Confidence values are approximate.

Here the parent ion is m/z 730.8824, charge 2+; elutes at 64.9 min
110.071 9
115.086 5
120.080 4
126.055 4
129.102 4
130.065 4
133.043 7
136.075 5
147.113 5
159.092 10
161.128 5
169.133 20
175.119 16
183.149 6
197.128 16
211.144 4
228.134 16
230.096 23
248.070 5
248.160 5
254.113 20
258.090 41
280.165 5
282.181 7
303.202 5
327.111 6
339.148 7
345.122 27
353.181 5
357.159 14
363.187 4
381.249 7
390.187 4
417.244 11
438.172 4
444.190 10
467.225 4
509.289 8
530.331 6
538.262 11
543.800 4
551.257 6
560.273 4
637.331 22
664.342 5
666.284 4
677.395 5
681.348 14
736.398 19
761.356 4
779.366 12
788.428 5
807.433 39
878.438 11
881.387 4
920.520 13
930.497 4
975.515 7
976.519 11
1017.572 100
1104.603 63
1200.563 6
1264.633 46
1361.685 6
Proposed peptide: VPC[Carbamidomethyl]SPLAVVAYER
P(correct): 99%
Calculated monoisotopic mass: 1459.7493 Da
Precursor mass error: +0.6 ppm
Protein's organism: Homo sapiens
Stretches of unproven order: Y11-E12
Fragment annotation:
110.071 9 unknown
115.086 5 unknown
120.080 4 unknown
126.055 4 unknown
129.102 4 unknown
130.065 4 unknown
133.043 7 immonium C(cam)
136.075 5 immonium Y
147.113 5 unknown
159.092 10 unknown
161.128 5 unknown
169.133 20 a2
175.119 16 y1
183.149 6 internal PL-CO
197.128 16 b2
211.144 4 internal PL
228.134 16 unknown
230.096 23 internal PC[Carbamidomethyl]-CO
248.070 5 internal C[Carbamidomethyl]S
248.160 5 unknown
254.113 20 unknown
258.090 41 internal PC[Carbamidomethyl]
280.165 5 unknown
282.181 7 internal PLA
303.202 5 unknown
327.111 6 internal PC[Carbamidomethyl]S-H2O
339.148 7 b3-H2O
345.122 27 internal PC[Carbamidomethyl]S
353.181 5 unknown
357.159 14 b3
363.187 4 unknown
381.249 7 internal PLAV
390.187 4 unknown
417.244 11 unknown
438.172 4 unknown
444.190 10 b4
467.225 4 y3
509.289 8 y9^2+
530.331 6 unknown
538.262 11 y4
543.800 4 y10-H2O^2+
551.257 6 unknown
560.273 4 unknown
637.331 22 y5
664.342 5 unknown
666.284 4 unknown
677.395 5 unknown
681.348 14 y12^2+
736.398 19 y6
761.356 4 unknown
779.366 12 unknown
788.428 5 unknown
807.433 39 y7
878.438 11 unknown
881.387 4 unknown
920.520 13 y8
930.497 4 unknown
975.515 7 unknown
976.519 11 b10-H2O
1017.572 100 y9
1104.603 63 y10
1200.563 6 unknown
1264.633 46 y11
1361.685 6 y12

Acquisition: Sample origin: Homo sapiens. Sample details: clinical group: histologically normal; time: adult; material: testis; extract: SDS-PAGE gel protein fractionation; method: gel fractionation, LTQ Orbitrap Elite; fraction: 05. Peptides were generated by digestion with trypsin. Fragmentation = HCD.